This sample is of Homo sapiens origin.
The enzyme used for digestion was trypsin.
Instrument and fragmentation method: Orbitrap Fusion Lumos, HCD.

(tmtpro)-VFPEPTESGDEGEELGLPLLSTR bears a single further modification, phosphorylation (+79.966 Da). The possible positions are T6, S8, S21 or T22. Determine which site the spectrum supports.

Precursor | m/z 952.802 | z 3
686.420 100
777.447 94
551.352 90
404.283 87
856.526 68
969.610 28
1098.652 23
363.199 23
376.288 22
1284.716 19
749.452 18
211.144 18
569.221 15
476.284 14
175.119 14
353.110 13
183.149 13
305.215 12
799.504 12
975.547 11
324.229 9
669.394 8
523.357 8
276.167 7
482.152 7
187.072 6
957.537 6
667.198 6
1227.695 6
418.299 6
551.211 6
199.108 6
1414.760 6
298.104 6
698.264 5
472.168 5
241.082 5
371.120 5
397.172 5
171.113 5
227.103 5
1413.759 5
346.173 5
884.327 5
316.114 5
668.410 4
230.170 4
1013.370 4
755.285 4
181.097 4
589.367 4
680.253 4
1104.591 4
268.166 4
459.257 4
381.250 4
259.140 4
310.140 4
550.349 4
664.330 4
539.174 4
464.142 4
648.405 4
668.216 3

Supporting ion data: b6 at 975.547 and b7 at 1104.591. Fit: S8, not T6. Fits S8, not S21: y6 at 686.420, y8 at 856.526 and y9 at 969.610. Putting the modification on S8 matches y6 at 686.420, y8 at 856.526 and y9 at 969.610; putting it on T22 does not. The peptide is (tmtpro)-VFPEPTES(ph)GDEGEELGLPLLSTR, with the modification on S8.

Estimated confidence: secure, 99%
Fragment matches: 171.113 LG internal | 175.119 y1 | 181.097 PT-H2O internal | 183.149 LP-CO internal | 187.072 EG internal | 199.108 PT internal | 211.144 LP internal | 227.103 PE internal | 259.140 y2-NH3 | 268.166 GLP internal | 276.167 y2 | 298.104 EGE-H2O internal | 305.215 cleaved tag | 316.114 EGE internal | 324.229 LPL internal | 346.173 y3-NH3 | 363.199 y3 | 376.288 a1 | 381.250 LGLP internal | 404.283 b1 | 459.257 y4-NH3 | 476.284 y4 | 523.357 a2 | 551.352 b2 | 589.367 y5 | 648.405 b3 | 667.198 PTES(ph)GD internal | 668.410 y6-H2O | 669.394 y6-NH3 | 686.420 y6 | 749.452 a4 | 777.447 b4 | 799.504 y7 | 856.526 y8 | 957.537 b6-H2O | 969.610 y9 | 975.547 b6 | 1098.652 y10 | 1104.591 b7 | 1227.695 y11 | 1284.716 y12 | 1413.759 y13 | 1414.760 y13 iso1